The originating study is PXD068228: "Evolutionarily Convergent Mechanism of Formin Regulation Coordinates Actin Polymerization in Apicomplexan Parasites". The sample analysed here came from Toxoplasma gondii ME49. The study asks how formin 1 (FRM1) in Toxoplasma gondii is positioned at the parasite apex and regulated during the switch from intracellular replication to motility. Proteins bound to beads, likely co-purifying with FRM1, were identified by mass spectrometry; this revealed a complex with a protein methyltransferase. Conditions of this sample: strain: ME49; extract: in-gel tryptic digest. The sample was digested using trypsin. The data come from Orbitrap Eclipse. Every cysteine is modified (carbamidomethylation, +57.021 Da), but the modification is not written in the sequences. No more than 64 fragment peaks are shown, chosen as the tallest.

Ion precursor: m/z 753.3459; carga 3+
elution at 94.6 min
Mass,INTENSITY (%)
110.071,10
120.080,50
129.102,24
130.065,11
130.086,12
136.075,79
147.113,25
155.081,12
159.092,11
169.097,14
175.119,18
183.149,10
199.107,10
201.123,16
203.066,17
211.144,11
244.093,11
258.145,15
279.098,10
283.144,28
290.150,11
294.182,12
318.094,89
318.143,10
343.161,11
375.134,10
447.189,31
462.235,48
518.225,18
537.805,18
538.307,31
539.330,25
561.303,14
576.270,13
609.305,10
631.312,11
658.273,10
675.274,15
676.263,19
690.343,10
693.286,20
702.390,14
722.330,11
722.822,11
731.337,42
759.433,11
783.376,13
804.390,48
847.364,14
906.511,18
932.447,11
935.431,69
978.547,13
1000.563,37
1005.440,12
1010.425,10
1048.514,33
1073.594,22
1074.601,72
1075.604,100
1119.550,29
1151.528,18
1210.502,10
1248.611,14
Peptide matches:
* YDTANGAPGYEALMNEVWEK	fairly high
Chemical formula: C100H144N24O34S | Error: +7.1 ppm | Intensity explained: 42% | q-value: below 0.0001
Peak assignments: 147.113: y1, 462.235: y3, 561.303: y4, 690.343: y5, 804.390: y6, 935.431: y7, 1048.514: y8, 1119.550: y9, 783.376: y13 2+, 279.098: b2, 693.286: b7, 847.364: b9, 1010.425: b10, 1210.502: b12, 129.102: y1-H2O, 130.086: y1-NH3, 258.145: y2-H2O, 675.274: b7-H2O, 676.263: b7-NH3, 318.143: internal PGY, 343.161: internal NEV, 375.134: internal MNE, 447.189: internal PGYE, 518.225: internal PGYEA, 631.312: internal PGYEAL, 136.075: Imm-Y, 159.092: Imm-W